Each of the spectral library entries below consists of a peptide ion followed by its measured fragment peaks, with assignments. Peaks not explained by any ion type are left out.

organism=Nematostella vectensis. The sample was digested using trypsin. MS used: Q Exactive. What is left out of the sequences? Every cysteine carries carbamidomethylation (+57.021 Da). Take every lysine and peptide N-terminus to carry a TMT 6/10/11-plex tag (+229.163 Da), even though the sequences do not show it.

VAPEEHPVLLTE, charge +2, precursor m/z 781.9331
110.071	40	imm H
169.133	18	int PV-28
197.127	19	int PV
215.138	2	int LT
230.169	10	cleaved tag
235.118	4	int HP
249.107	5	y2
267.107	3	int EH
301.242	3	a1
310.211	16	int PVL
329.237	7	b1
334.186	1	int HPV
400.274	14	b2
423.294	3	int PVLL
437.733	4	b6-18(2+)
493.202	1	int PEEH
598.374	1	a4
626.368	11	b4
657.882	1	b10(2+)
671.396	1	y6
699.400	2	b11-18(2+)
727.416	5	a5
755.410	43	b5
864.474	10	a6
892.468	100	b6
989.521	24	b7
1060.594	40	a8
1088.589	45	b8
1201.672	20	b9
Certainty: 99%

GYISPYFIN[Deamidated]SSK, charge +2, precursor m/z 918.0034
120.081	16	imm F
136.075	10	imm Y
185.092	6	int SP
230.170	100	cleaved tag
261.123	9	int PY
287.191	27	b1
376.275	32	y1
408.191	7	int PYF
422.259	26	a2
450.254	60	b2
463.306	16	y2
535.343	17	a3
550.339	94	y3
563.338	37	b3
650.369	48	b4
665.365	53	y4
778.448	15	y5
925.513	7	y6
1057.554	12	b7
1185.635	13	y8
1272.667	8	y9
1285.666	11	b9
Certainty: 99%